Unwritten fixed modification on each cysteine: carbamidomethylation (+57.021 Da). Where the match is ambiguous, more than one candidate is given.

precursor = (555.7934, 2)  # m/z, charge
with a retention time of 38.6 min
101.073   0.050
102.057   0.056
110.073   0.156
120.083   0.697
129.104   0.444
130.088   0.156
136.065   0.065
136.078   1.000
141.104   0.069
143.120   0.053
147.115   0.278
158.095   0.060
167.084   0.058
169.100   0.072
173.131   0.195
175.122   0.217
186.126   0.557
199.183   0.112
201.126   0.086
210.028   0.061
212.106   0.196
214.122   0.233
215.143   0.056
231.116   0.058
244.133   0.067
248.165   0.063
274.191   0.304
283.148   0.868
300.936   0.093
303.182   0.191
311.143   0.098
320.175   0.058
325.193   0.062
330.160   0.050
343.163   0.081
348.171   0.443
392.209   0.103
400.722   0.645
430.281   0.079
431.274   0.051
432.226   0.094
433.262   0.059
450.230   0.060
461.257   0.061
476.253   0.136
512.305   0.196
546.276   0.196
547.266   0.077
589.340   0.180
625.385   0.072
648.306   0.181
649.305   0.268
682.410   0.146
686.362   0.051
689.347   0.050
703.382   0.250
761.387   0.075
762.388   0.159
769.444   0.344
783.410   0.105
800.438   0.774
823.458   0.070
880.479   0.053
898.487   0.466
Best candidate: FYPNLNNTK - near certain, 99%
Elemental formula: C51H75N13O15
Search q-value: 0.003
Neutral mass: 1109.572 Da
Order not fixed by the main ion series: F1-Y2
Assigned peaks: 147.12 = y1, 248.17 = y2, 476.25 = y4, 589.34 = y5, 703.38 = y6, 800.44 = y7, 400.72 = y7²⁺, 311.14 = b2, 129.10 = y1-H2O, 130.09 = y1-NH3, 686.36 = y6-NH3, 783.41 = y7-NH3, 392.21 = y7-NH3²⁺, 283.15 = a2, 212.11 = PN internal, 325.19 = PNL internal, 120.08 = F immonium, 136.08 = Y immonium

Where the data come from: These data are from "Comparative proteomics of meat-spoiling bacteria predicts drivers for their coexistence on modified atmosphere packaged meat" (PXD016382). The sample: material: bacterial cells; medium: meat simulation medium; time: exponential growth phase. Proteolysis: trypsin. The instrument in this experiment was Q Exactive HF-X; ions were fragmented by HCD.